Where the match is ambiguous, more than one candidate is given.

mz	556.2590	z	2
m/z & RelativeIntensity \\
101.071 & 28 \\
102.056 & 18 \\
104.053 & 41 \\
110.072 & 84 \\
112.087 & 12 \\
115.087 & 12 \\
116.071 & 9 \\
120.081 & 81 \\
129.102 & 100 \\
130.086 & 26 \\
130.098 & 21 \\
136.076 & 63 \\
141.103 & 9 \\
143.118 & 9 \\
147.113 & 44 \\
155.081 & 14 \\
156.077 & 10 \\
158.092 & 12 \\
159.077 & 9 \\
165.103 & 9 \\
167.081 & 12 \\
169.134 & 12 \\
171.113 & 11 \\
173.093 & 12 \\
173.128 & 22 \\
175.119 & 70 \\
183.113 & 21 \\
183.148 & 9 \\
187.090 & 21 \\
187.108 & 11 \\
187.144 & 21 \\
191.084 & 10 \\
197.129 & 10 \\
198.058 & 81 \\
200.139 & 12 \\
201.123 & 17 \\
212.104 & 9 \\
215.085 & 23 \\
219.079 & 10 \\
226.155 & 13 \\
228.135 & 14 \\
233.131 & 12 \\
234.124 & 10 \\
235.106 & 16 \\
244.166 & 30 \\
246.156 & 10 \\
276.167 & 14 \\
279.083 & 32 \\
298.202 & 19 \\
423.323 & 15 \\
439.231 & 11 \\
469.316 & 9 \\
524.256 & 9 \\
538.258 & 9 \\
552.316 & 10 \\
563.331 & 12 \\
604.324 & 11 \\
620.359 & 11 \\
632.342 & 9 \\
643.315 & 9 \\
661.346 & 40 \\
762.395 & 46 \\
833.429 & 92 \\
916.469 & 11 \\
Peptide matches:
- M(ox)MATGMNIAR, probability 60%
- MM(ox)ATGMNIAR, probability 40%
These differ only in where the modification sits.
Protein's organism: Drosophila melanogaster; Measured neutral mass: 1110.503 Da
Fragment matches for the first candidate: Imm-M at 104.053, Imm-R-17 at 112.087, y1-17 at 158.092, y1 at 175.119, b2-64 at 215.085, y2 at 246.156, b2 at 279.083, p-64(2+) at 524.256, y5 at 604.324, y6 at 661.346, y7 at 762.395, y8 at 833.429

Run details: The sample analysed here came from Drosophila melanogaster. Proteins were cut into peptides with trypsin. The instrument in this experiment was Q Exactive; ions were fragmented by HCD.